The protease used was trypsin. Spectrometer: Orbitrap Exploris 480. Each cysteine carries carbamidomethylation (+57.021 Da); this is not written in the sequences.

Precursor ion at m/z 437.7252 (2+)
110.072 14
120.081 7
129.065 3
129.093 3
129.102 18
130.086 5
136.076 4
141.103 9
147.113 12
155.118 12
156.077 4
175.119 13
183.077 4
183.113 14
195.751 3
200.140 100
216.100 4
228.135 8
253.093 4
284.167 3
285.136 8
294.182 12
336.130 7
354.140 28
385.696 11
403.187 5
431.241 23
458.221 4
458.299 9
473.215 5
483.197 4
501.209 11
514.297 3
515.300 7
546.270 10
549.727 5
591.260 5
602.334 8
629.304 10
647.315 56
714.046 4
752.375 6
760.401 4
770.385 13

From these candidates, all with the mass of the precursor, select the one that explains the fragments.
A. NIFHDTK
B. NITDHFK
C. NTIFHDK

Choice B (NITDHFK). The number of matched b and y ions is 4 for A, 7 for B and 4 for C.

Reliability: confident
Ions assigned:
ion	m/z
a2	200.140
y5	647.315
int TDH	354.140
y3	431.241
y1-H2O	129.102
imm. H	110.072
y1	147.113
y2	294.182
int TDHF	501.209
y4	546.270
y5-H2O	629.304
int HF	285.136
b2	228.135
imm. F	120.081
int TDH-H2O	336.130
y1-NH3	130.086
y6	760.401
int DH	253.093